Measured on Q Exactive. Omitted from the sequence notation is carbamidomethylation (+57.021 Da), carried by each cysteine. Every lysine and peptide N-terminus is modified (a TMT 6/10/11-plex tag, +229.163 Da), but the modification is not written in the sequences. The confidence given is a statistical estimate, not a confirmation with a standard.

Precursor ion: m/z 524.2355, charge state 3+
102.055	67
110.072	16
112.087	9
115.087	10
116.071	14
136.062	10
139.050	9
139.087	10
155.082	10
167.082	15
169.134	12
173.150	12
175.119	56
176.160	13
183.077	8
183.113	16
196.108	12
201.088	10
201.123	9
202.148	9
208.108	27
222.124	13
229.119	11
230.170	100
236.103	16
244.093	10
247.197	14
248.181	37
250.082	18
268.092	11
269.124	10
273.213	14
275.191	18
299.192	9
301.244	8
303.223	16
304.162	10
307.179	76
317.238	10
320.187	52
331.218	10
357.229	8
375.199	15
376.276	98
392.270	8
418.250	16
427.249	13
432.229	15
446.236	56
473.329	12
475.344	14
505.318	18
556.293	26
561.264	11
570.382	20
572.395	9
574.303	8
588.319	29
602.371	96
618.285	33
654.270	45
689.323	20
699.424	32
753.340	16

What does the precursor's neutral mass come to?
The neutral mass is 1569.685 Da, from (m/z − 1.00728) × 3.

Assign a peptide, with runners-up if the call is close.
S(ph)GAEVEAGDAAER
Assignment confidence: high
Alternatives: nothing close

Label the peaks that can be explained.
102.06 → imm(E)
112.09 → imm(R-NH3)
175.12 → y1
230.17 → cleaved tag
244.09 → internal AGD
304.16 → y2
375.20 → y3
427.25 → b3-H3PO4
446.24 → y4
556.29 → b4-H3PO4
561.26 → y5
618.29 → y6
654.27 → b4
689.32 → y7
753.34 → b5

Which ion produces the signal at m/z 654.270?
The ion at m/z 654.270 is b4, corresponding to the first 4 residues (SGAE), charge 1+.

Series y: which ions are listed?
y1, y2, y3, y4, y5, y6 and y7.

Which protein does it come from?
Ribonucleoprotein PTB-binding 1 (RAVER1, Q8IY67), residues 17 to 29.

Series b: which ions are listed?
b4 and b5.